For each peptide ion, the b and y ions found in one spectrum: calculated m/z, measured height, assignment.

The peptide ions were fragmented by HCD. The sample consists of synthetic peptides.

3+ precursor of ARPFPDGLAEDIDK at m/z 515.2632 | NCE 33
(690.330 100) = y6
(741.368 99) = b7
(472.267 71) = b4
(262.140 42) = y2
(619.293 36) = y5
(490.251 32) = y4
(684.346 28) = b6
(375.224 19) = y3
(228.146 15) = b2
(854.452 14) = b8
(147.113 12) = y1
(860.436 11) = y8
(975.463 9) = y9
(371.188 6) = b7^2
(803.415 5) = y7
(285.163 4) = b5^2
(925.489 3) = b9
(427.730 3) = b8^2
(342.677 3) = b6^2
(345.669 2) = y6^2
(402.211 2) = y7^2
(1072.516 1) = y10
(325.198 1) = b3
(536.761 1) = y10^2
(1169.559 1) = b11
(236.637 1) = b4^2

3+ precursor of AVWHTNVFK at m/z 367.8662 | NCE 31
(466.243 100) = y7^2
(147.113 76) = y1
(373.203 55) = y6^2
(608.340 44) = y5
(745.399 40) = y6
(171.113 36) = b2
(294.181 29) = y2
(515.777 11) = y8^2
(507.293 7) = y4
(393.250 5) = y3
(197.128 4) = y3^2
(931.478 1) = y7
(304.674 1) = y5^2
(709.342 1) = b6
(808.410 1) = b7
(595.299 1) = b5
(494.251 1) = b4

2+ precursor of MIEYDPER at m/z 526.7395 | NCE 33
(401.214 100) = y3
(808.347 90) = y6
(679.305 29) = y5
(245.132 19) = b2
(921.431 18) = y7
(175.119 14) = y1
(516.241 9) = y4
(374.174 5) = b3
(304.162 1) = y2
(258.624 1) = y4^2
(537.238 1) = b4
(652.265 1) = b5

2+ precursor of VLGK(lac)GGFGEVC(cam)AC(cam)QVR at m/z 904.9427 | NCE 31
(175.119 100) = y1
(213.160 68) = b2
(1339.588 39) = y12
(402.246 24) = y3
(470.297 19) = b4
(270.181 16) = b3
(274.187 15) = y2
(855.409 14) = y15^2
(527.319 9) = b5
(584.340 6) = b6
(917.473 5) = b9
(1078.477 4) = y9
(1016.541 3) = b10
(1539.704 3) = y13
(798.867 2) = y14^2
(613.276 2) = y10^2
(793.344 2) = y6
(670.298 2) = y12^2
(817.887 1) = b15^2
(770.356 1) = y13^2
(1021.455 1) = y8
(1282.567 1) = y11

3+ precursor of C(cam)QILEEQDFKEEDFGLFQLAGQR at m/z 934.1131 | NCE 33
(289.096 100) = b2
(175.119 95) = y1
(402.181 61) = b3
(819.447 46) = y7
(989.553 45) = y9
(1509.733 32) = y13
(1380.691 32) = y12
(431.236 32) = y4
(1136.621 28) = y10
(544.320 26) = y5
(672.379 21) = y6
(515.265 19) = b4
(646.303 19) = b10^2
(360.199 17) = y3
(932.531 16) = y8
(1251.648 14) = y11
(1256.621 11) = y21^2
(1637.828 10) = y14
(892.952 9) = y15^2

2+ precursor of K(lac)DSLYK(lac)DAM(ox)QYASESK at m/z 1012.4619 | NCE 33
(403.182 100) = b3
(316.150 75) = b2
(1145.478 51) = y10
(450.219 35) = y4
(1345.594 31) = y11
(521.257 30) = y5
(234.145 29) = y2
(684.320 27) = y6
(1508.657 25) = y12
(1030.451 21) = y9
(812.378 20) = y7
(679.330 16) = b5
(959.414 16) = y8
(147.113 12) = y1
(516.266 11) = b4
(363.187 11) = y3
(480.211 7) = y8^2
(994.473 6) = b7

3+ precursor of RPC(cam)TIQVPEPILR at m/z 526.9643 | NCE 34
(724.435 100) = y6
(498.340 62) = y4
(756.382 57) = b6
(628.324 30) = b5
(515.240 20) = b4
(855.451 15) = b7
(362.721 12) = y6^2
(175.119 11) = y1
(627.382 8) = y5
(823.504 7) = y7
(288.203 5) = y2
(378.695 5) = b6^2
(249.674 4) = y4^2
(951.562 4) = y8
(314.665 3) = b5^2
(254.161 3) = b2
(414.192 2) = b3
(258.123 2) = b4^2
(401.287 2) = y3
(646.345 1) = b11^2
(207.600 1) = b3^2

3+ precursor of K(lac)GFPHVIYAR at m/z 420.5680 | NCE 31
(522.303 100) = y4
(428.245 72) = y7^2
(621.372 68) = y5
(320.166 55) = b5^2
(409.219 48) = y3
(405.213 38) = b3
(379.719 32) = y6^2
(175.119 31) = y1
(639.325 25) = b5
(502.266 23) = b4
(530.290 21) = y9^2
(758.431 14) = y6
(855.484 12) = y7
(258.145 12) = b2
(246.156 9) = y2
(369.700 8) = b6^2
(501.780 7) = y8^2
(738.393 5) = b6
(426.242 3) = b7^2
(311.190 1) = y5^2
(851.477 1) = b7
(1014.541 1) = b8
(543.293 1) = b9^2
(507.774 1) = b8^2
(1002.552 1) = y8